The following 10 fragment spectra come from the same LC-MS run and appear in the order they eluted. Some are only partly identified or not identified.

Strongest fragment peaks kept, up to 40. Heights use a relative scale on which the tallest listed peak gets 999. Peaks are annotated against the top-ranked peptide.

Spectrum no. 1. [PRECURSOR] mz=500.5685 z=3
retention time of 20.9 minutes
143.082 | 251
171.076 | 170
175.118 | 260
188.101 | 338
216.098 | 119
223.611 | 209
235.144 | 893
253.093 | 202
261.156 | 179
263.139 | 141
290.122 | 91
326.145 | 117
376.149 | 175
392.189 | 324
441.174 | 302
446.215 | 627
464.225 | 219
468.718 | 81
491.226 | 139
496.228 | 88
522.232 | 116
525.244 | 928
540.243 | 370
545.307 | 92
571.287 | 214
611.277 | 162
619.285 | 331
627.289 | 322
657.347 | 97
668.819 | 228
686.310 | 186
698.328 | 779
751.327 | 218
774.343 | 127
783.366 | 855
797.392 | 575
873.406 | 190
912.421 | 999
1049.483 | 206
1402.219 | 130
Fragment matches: 175.118 -> y1 +R; 464.225 -> y3 +W(ox)S; 627.289 -> y4 +Y; 698.328 -> y5 +A; 797.392 -> y6 +V; 912.421 -> y7 +D; 1049.483 -> y8 +H; 525.244 -> y8²⁺; 619.285 -> y10²⁺ +ST; 668.819 -> y11²⁺ +V; 263.139 -> b2 +YV; 873.406 -> b8; 446.215 -> y3-H2O; 223.611 -> y3-H2O²⁺; 235.144 -> a2; 253.093 -> internal HD; 326.145 -> internal STH; 441.174 -> internal STHD
What it could be:
1) YVSTHDVAYW(ox)SR (0.75)
Measured neutral mass: 1498.684 Da

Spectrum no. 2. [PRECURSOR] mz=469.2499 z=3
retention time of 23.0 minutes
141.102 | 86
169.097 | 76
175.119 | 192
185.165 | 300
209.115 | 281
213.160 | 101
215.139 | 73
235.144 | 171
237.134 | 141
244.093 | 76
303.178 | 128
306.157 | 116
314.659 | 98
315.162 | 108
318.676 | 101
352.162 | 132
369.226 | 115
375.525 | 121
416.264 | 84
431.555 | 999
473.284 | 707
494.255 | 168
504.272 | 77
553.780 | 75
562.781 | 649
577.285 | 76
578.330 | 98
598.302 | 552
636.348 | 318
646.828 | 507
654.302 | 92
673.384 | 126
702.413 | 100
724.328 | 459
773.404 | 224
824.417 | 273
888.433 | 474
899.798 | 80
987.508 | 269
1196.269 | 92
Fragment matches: 175.119 -> y1 +R; 303.178 -> y3 +GA; 416.264 -> y4 +L; 473.284 -> y5 +G; 636.348 -> y6 +Y; 318.676 -> y6²⁺; 773.404 -> y7 +H; 888.433 -> y8 +D; 987.508 -> y9 +V; 494.255 -> y9²⁺; 562.781 -> y10²⁺ +H; 375.525 -> y10³⁺; 598.302 -> y11²⁺ +A; 646.828 -> y12²⁺ +P; 431.555 -> y12³⁺; 553.780 -> y10-H2O²⁺; 141.102 -> internal PA-CO; 169.097 -> internal PA; 237.134 -> internal HV; 306.157 -> internal PAH; 352.162 -> internal HVD
What it could be:
1) IPAHVDHYGLGAR (0.99)
Monoisotopic mass: 1404.7262 Da; Measured neutral mass: 1404.728 Da

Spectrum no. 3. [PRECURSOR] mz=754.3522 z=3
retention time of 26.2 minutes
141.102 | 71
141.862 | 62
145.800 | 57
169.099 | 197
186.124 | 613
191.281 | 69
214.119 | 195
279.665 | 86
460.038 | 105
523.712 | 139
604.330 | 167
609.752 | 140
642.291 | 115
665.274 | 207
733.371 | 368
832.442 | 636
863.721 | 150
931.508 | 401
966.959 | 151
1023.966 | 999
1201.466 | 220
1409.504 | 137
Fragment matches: 604.330 -> y5; 733.371 -> y6 +E; 832.442 -> y7 +V; 931.508 -> y8 +V; 1023.966 -> y17²⁺; 214.119 -> b2 +NV; 1201.466 -> b10; 665.274 -> b11²⁺ +Q; 186.124 -> a2
What it could be:
1) NVDNQRDDDEQVVEQDTLK with an M+1 precursor (0.90)
Monoisotopic mass: 2259.0251 Da; Measured neutral mass: 2260.035 Da (M+1 peak)

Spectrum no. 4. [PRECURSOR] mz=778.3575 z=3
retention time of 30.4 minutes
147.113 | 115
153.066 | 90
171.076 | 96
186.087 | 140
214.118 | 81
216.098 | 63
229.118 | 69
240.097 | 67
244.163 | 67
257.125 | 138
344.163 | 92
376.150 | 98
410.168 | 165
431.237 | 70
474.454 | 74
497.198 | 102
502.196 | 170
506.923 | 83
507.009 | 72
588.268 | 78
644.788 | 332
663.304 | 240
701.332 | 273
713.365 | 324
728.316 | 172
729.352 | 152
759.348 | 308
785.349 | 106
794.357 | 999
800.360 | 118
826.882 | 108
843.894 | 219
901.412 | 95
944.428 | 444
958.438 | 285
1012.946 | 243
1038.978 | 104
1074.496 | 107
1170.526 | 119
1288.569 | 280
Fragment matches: 147.113 -> y1 +K; 663.304 -> y8; 800.360 -> y9 +H; 901.412 -> y10 +T; 958.438 -> y11 +G; 1288.569 -> y14 +GSW; 644.788 -> y14²⁺; 701.332 -> y15²⁺ +L; 794.357 -> y17²⁺ +AD; 843.894 -> y18²⁺ +V; 944.428 -> y20²⁺ +SN; 186.087 -> b2 +QG; 257.125 -> b3 +A; 588.268 -> y7-H2O; 785.349 -> y17-H2O²⁺; 240.097 -> b3-NH3; 728.316 -> b8-NH3; 1170.526 -> b13-H2O; 826.882 -> b17-NH3²⁺; 214.118 -> internal NV; 216.098 -> internal GAS; 229.118 -> internal DL
What it could be:
1) QGASTSNVADLGSWGTHGGSSGGNK with an M+1 precursor (0.99)
Monoisotopic mass: 2331.0476 Da; Measured neutral mass: 2332.051 Da (M+1 peak)

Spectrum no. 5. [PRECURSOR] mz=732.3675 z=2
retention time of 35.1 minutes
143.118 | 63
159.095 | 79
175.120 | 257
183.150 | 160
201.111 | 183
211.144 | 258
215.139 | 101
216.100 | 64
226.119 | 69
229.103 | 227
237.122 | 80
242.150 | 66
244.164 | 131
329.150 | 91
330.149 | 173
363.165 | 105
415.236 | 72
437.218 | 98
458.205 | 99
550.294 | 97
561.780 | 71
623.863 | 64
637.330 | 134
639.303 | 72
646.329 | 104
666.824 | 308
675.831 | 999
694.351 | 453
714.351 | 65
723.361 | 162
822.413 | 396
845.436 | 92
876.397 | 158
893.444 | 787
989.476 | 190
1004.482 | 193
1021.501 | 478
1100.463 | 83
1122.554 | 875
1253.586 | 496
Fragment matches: 175.120 -> y1 +R; 437.218 -> y3 +FD; 550.294 -> y4 +L; 637.330 -> y5 +S; 694.351 -> y6 +G; 822.413 -> y7 +Q; 893.444 -> y8 +A; 1021.501 -> y9 +Q; 1122.554 -> y10 +T; 561.780 -> y10²⁺; 1253.586 -> y11 +M; 675.831 -> y12²⁺ +P; 211.144 -> b2 +LP; 1004.482 -> y9-NH3; 666.824 -> y12-H2O²⁺; 183.150 -> a2; 723.361 -> precursor-H2O²⁺; 330.149 -> internal PMT; 458.205 -> internal PMTQ
What it could be:
1) LPMTQAQGSLFDR (0.99)
Monoisotopic mass: 1462.7238 Da; Measured neutral mass: 1462.720 Da

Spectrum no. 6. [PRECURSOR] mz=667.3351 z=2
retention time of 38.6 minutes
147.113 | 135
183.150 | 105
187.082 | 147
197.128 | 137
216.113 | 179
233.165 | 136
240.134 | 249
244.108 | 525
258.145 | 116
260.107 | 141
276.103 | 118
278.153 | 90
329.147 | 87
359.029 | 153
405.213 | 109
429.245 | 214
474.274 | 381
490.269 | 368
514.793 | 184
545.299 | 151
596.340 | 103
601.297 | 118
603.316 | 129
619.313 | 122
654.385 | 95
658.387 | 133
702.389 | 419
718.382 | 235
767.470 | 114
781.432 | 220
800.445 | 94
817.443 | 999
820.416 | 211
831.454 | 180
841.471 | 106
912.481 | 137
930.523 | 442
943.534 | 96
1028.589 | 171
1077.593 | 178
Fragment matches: 147.113 -> y1 +K; 490.269 -> y4 +PVM(ox); 619.313 -> y5 +E; 718.382 -> y6 +V; 244.108 -> b2 +GW; 601.297 -> y5-H2O; 654.385 -> y6-CH4SO; 767.470 -> y7-CH4SO; 216.113 -> a2
What it could be:
1) GWMQIVEPVM(ox)K (0.45)
2) GWM(ox)QIVEPVMK (0.35)
3) GWMQIVEP(ox)VMK (0.15)
Species: Arabidopsis thaliana; Measured neutral mass: 1332.656 Da

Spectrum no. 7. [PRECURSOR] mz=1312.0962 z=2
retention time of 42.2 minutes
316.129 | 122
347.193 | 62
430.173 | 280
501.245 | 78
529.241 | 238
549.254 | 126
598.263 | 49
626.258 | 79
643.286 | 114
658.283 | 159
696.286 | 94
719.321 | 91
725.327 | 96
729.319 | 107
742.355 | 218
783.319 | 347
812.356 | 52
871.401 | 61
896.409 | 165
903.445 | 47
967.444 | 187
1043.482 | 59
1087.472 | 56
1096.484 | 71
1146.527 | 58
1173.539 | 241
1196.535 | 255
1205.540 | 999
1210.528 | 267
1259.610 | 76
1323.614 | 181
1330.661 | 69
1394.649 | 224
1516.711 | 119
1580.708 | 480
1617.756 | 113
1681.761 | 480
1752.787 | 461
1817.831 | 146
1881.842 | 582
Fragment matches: 347.193 -> y3 +AEK; 549.254 -> y5 +SD; 696.286 -> y6 +M(ox); 783.319 -> y7 +S; 896.409 -> y8 +L; 967.444 -> y9 +A; 1096.484 -> y10 +E; 1210.528 -> y11 +N; 1323.614 -> y12 +L; 1394.649 -> y13 +A; 1580.708 -> y15 +GE; 1681.761 -> y16 +T; 1752.787 -> y17 +A; 1881.842 -> y18 +E; 1205.540 -> y22²⁺; 529.241 -> b4; 643.286 -> b5 +N; 742.355 -> b6 +V; 871.401 -> b7 +E; 1043.482 -> b9 +AT; 719.321 -> y7-CH4SO; 903.445 -> y9-CH4SO; 1146.527 -> y11-CH4SO; 1259.610 -> y12-CH4SO; 1516.711 -> y15-CH4SO; 1617.756 -> y16-CH4SO; 1817.831 -> y18-CH4SO; 1173.539 -> y22-CH4SO²⁺; 1196.535 -> y22-H2O²⁺; 626.258 -> b5-NH3; 725.327 -> b6-NH3; 501.245 -> a4; 316.129 -> internal PW(diox); 430.173 -> internal NPW(diox); 658.283 -> internal PW(diox)NVE; 729.319 -> internal PW(diox)NVEA
What it could be:
1) VNPW(diox)NVEATGEALNEALSM(ox)SDAEK (0.85)
Monoisotopic mass: 2622.1755 Da; Species: Arabidopsis thaliana; Measured neutral mass: 2622.178 Da

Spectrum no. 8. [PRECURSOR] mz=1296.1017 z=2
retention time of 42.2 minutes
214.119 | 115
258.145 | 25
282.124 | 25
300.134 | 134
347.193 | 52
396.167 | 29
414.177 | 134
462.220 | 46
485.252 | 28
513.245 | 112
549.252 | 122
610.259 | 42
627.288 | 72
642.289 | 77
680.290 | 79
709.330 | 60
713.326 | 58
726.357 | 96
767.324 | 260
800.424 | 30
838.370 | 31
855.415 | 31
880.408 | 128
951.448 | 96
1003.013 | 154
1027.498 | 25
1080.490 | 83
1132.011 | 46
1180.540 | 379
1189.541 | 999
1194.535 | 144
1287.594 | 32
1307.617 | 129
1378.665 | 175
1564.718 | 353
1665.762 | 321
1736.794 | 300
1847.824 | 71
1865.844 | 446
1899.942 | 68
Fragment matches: 347.193 -> y3 +AEK; 462.220 -> y4 +D; 549.252 -> y5 +S; 680.290 -> y6 +M; 767.324 -> y7 +S; 880.408 -> y8 +L; 951.448 -> y9 +A; 1080.490 -> y10 +E; 1194.535 -> y11 +N; 1307.617 -> y12 +L; 1564.718 -> y15 +GEA; 1665.762 -> y16 +T; 1736.794 -> y17 +A; 1865.844 -> y18 +E; 1189.541 -> y22²⁺; 214.119 -> b2 +VN; 513.245 -> b4 +PW(ox); 627.288 -> b5 +N; 726.357 -> b6 +V; 258.145 -> y2-H2O; 1847.824 -> y18-H2O; 1132.011 -> y21-H2O²⁺; 1180.540 -> y22-H2O²⁺; 610.259 -> b5-NH3; 709.330 -> b6-NH3; 838.370 -> b7-NH3; 485.252 -> a4; 1287.594 -> precursor-NH3²⁺; 300.134 -> internal PW(ox); 414.177 -> internal NPW(ox); 642.289 -> internal PW(ox)NVE; 713.326 -> internal PW(ox)NVEA
What it could be:
1) VNPW(ox)NVEATGEALNEALSMSDAEK (0.70)
2) VNP(ox)WNVEATGEALNEALSMSDAEK (0.05)
Measured neutral mass: 2590.189 Da

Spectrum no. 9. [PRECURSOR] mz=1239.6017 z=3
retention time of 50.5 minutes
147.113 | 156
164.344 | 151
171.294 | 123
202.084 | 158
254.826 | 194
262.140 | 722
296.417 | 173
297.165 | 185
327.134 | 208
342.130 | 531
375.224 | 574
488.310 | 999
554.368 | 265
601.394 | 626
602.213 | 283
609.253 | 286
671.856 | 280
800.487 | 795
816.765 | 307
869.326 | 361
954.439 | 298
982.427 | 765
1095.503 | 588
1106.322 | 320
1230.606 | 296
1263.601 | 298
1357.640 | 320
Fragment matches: 147.113 -> y1 +K; 262.140 -> y2 +D; 375.224 -> y3 +L; 488.310 -> y4 +L; 601.394 -> y5 +I; 800.487 -> y7 +AQ; 609.253 -> b6; 982.427 -> b9 +MEI; 1095.503 -> b10 +L; 1357.640 -> b12 +YV; 202.084 -> internal SN; 342.130 -> internal PED; 602.213 -> internal PEDME
What it could be:
1) D(-h2o)GLPEDMEILYVGSLSVDVDSNEQDDVAQILLDK (0.15)
2) DGLPED(-h2o)MEILYVGSLSVDVDSNEQDDVAQILLDK (0.15)
3) DGLPE(-h2o)DMEILYVGSLSVDVDSNEQDDVAQILLDK (0.05)
Measured neutral mass: 3715.783 Da

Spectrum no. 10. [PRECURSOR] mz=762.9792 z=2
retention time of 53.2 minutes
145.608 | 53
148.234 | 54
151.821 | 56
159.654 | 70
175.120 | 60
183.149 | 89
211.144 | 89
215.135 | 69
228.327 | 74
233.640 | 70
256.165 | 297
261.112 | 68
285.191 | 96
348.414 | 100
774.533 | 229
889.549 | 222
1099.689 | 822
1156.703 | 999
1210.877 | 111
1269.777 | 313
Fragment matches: 175.120 -> y1 +R; 774.533 -> y6; 889.549 -> y7 +D; 1099.689 -> y9 +PL; 1156.703 -> y10 +G; 1269.777 -> y11 +L; 256.165 -> b3 +VGV; 183.149 -> internal PL-CO; 211.144 -> internal PL
What it could be:
1) VGVLGPLDFILILR (0.90)
Monoisotopic mass: 1523.9439 Da; Measured neutral mass: 1523.944 Da

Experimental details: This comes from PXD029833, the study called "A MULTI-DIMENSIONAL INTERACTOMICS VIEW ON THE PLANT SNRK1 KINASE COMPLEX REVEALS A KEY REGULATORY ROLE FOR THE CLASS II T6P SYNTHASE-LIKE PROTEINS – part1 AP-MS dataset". Sample organism: Arabidopsis thaliana. The study maps the protein interaction landscape of the plant SnRK1 kinase complex in Arabidopsis. This part holds affinity purification–mass spectrometry runs of GSrhino-tagged SnRK1 subunits and interactors, expressed in cell cultures or seedlings, with some experiments using DSP cross-linking or digitonin. Enzyme: trypsin.